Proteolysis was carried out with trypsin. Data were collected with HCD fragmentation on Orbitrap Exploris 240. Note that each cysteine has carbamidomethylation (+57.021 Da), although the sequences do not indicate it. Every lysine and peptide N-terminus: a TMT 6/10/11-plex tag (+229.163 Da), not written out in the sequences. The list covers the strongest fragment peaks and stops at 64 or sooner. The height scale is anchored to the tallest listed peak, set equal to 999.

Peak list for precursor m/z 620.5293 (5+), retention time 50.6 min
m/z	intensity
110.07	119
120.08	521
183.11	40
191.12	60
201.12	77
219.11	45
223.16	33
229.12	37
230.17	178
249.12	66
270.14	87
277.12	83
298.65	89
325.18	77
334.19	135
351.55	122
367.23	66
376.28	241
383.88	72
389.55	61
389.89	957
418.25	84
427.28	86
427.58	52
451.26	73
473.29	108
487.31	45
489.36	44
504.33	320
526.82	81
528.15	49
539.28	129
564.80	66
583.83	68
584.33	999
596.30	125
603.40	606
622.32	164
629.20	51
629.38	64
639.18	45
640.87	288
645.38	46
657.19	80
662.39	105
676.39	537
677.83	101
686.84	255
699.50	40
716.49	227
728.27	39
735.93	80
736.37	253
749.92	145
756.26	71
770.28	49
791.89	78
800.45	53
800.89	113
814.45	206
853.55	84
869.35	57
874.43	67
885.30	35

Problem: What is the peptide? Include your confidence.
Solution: HGDGVKDIAFEVEDCDHIVQK (0.99)

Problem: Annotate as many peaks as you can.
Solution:
imm. H 110.07
imm. F 120.08
AF-CO internal 191.12
DI-CO internal 201.12
AF internal 219.11
DI internal 229.12
cleaved tag 230.17
FE-CO internal 249.12
b3++ 270.14
FE internal 277.12
b4++ 298.65
b6+++ 351.55
b1 367.23
y1 376.28
b7+++ 389.89
y5++ 427.28
b8+++ 427.58
b9+++ 451.26
KD internal 473.29
y2-NH3 487.31
y2 504.33
b6++ 526.82
DCDH internal 528.15
b3 539.28
y7++ 564.80
b7++ 584.33
b4 596.30
y3 603.40
y8++ 622.32
DGVK internal 629.38
b8++ 640.87
b9++ 676.39
y9-H2O++ 677.83
y9++ 686.84
y4 716.49
y10++ 736.37
b10++ 749.92
y11-H2O++ 791.89
y11++ 800.89
b11++ 814.45
y5 853.55
y12++ 874.43

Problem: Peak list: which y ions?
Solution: y1, y2, y3, y4, y5, y7, y8, y9, y10, y11 and y12.

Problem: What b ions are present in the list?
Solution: b1, b3, b4, b6, b7, b8, b9, b10 and b11.

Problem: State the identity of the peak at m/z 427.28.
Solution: What appears at m/z 427.28 is y5++, namely the last 5 residues (HIVQK), charge 2+.

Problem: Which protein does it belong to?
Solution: 4-hydroxyphenylpyruvate dioxygenase (Hpd, P49429), residues 89 to 109.